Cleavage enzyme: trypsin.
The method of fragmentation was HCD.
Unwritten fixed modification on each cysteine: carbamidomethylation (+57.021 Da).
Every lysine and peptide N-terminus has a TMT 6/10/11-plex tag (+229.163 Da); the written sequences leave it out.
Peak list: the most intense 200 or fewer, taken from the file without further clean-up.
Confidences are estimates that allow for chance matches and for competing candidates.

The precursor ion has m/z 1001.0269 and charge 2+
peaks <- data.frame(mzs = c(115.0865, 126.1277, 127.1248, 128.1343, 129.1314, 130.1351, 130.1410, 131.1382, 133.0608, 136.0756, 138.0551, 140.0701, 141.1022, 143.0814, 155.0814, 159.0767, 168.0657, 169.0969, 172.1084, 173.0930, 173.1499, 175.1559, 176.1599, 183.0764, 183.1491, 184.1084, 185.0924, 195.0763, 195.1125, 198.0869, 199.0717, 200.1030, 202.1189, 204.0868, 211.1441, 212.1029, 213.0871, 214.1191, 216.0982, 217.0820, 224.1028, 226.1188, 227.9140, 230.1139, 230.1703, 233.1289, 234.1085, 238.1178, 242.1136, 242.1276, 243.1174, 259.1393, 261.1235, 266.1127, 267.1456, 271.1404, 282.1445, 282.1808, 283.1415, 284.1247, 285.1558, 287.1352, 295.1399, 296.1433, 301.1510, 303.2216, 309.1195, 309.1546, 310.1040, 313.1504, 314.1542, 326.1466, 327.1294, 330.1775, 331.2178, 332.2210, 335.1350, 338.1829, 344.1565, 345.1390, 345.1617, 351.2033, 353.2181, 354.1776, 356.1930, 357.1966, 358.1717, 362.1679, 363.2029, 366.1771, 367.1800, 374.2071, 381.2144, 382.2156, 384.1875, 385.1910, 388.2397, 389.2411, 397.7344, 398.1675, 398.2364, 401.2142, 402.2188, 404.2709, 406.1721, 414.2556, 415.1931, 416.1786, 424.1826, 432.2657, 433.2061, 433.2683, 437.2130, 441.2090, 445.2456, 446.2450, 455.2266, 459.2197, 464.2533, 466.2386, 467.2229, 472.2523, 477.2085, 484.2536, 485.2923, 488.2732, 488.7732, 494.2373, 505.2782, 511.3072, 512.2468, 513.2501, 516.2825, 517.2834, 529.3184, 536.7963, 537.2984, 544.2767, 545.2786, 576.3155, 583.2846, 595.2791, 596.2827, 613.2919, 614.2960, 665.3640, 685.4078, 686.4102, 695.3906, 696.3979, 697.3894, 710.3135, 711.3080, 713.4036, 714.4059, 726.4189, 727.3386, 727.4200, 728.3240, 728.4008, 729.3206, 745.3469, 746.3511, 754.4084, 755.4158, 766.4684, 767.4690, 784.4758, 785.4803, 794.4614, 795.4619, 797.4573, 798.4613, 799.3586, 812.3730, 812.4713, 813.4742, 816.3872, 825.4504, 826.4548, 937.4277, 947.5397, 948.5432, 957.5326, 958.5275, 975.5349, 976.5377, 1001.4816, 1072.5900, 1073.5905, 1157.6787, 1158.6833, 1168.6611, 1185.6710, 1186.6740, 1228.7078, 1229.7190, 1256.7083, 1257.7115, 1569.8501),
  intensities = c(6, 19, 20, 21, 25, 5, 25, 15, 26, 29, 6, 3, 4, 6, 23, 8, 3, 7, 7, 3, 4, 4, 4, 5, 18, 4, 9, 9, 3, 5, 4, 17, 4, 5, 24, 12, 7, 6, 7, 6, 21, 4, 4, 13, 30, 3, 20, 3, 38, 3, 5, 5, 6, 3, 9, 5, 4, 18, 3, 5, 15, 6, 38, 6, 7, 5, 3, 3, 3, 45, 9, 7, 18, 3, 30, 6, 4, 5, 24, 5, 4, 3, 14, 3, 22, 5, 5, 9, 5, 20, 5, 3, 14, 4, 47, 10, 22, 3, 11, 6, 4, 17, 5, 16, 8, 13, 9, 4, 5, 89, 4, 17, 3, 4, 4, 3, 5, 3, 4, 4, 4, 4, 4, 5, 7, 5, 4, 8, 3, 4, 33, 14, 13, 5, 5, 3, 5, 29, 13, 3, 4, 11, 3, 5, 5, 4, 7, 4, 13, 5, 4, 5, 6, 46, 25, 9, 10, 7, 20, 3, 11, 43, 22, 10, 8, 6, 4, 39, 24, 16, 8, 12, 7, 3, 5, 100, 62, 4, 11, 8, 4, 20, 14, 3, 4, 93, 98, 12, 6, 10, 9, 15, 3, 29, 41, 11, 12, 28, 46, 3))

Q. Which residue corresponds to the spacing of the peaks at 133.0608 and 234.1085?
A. Gap 101.0477: threonine (T), residue mass 101.0477.

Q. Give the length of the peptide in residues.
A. 18 residues long.

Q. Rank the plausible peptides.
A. TTPPSVYPLAPGSAAQTN
Chance of being right: 99%

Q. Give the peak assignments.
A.
- 126.1277: tag reporter
- 127.1248: tag reporter
- 128.1343: tag reporter
- 129.1314: tag reporter
- 130.1351: tag reporter
- 130.1410: tag reporter
- 131.1382: tag reporter
- 133.0608: y1
- 136.0756: immonium Y
- 212.1029: int SAA-H2O
- 216.0982: y2-H2O
- 217.0820: y2-NH3
- 224.1028: int PGS-H2O
- 226.1188: int APG
- 230.1139: int SAA
- 230.1703: whole tag
- 234.1085: y2
- 242.1136: int PGS
- 243.1174: int PGS 13C
- 271.1404: int AAQ
- 282.1445: int PPS
- 282.1808: int PLA
- 283.1415: int AQT-H2O
- 287.1352: int GSAA
- 301.1510: int AQT
- 303.2216: a1
- 313.1504: int APGS
- 314.1542: int APGS 13C
- 331.2178: b1
- 332.2210: b1 13C
- 344.1565: y3-H2O
- 345.1390: y3-NH3
- 345.1617: y3-H2O 13C
- 358.1717: int SAAQ
- 362.1679: y3
- 374.2071: int YPL
- 381.2144: int PPSV
- 382.2156: int PPSV 13C
- 384.1875: int PGSAA
- 385.1910: int PGSAA 13C
- 404.2709: a2
- 414.2556: b2-H2O
- 415.1931: y4-H2O
- 416.1786: y4-NH3
- 432.2657: b2
- 433.2061: y4
- 433.2683: b2 13C
- 445.2456: int YPLA
- 511.3072: b3-H2O
- 512.2468: int PGSAAQ
- 513.2501: int PGSAAQ 13C
- 529.3184: b3
- 544.2767: int PPSVY
- 545.2786: int PPSVY 13C
- 685.4078: a5
- 686.4102: a5 13C
- 695.3906: b5-H2O
- 696.3979: b5-H2O 13C
- 713.4036: b5
- 714.4059: b5 13C
- 727.3386: y8-H2O
- 728.3240: y8-NH3
- 729.3206: y8-NH3 13C
- 745.3469: y8
- 746.3511: y8 13C
- 784.4758: a6
- 785.4803: a6 13C
- 794.4614: b6-H2O
- 795.4619: b6-H2O 13C
- 799.3586: y9-NH3
- 812.4713: b6
- 813.4742: b6 13C
- 816.3872: y9
- 947.5397: a7
- 948.5432: a7 13C
- 957.5326: b7-H2O
- 975.5349: b7
- 976.5377: b7 13C
- 1072.5900: b8
- 1157.6787: a9
- 1185.6710: b9
- 1186.6740: b9 13C
- 1228.7078: a10
- 1229.7190: a10 13C
- 1256.7083: b10

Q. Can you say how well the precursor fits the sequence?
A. The computed m/z is 1001.0282; the error is therefore -1.3 ppm.

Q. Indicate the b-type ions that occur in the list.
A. b1, b2, b3, b5, b6, b7, b8, b9 and b10.